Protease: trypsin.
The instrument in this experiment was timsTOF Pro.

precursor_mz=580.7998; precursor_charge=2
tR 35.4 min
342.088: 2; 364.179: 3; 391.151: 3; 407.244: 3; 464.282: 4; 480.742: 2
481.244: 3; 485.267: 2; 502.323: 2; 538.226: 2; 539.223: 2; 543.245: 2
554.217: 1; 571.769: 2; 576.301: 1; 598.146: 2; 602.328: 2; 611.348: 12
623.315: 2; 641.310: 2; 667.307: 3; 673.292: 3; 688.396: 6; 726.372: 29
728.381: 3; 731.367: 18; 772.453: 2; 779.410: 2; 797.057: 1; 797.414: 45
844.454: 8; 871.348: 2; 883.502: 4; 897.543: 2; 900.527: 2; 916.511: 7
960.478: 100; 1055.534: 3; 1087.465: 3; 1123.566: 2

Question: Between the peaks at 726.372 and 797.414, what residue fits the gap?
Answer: Observed 71.042, residue mass 71.037, matched to alanine (A).

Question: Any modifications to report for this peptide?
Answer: No, there is none to report.

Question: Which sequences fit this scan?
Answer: SLYADFGFIK
Chance of being right: 99%
Could also be: none in contention

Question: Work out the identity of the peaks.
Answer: 464.282 = y4 | 611.348 = y5 | 726.372 = y6 | 797.414 = y7 | 960.478 = y8 | 480.742 = y8++ | 364.179 = b3 | 779.410 = y7-H2O | 1055.534 = y9-H2O

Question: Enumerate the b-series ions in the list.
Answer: b3.

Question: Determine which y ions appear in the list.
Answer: y4, y5, y6, y7 and y8.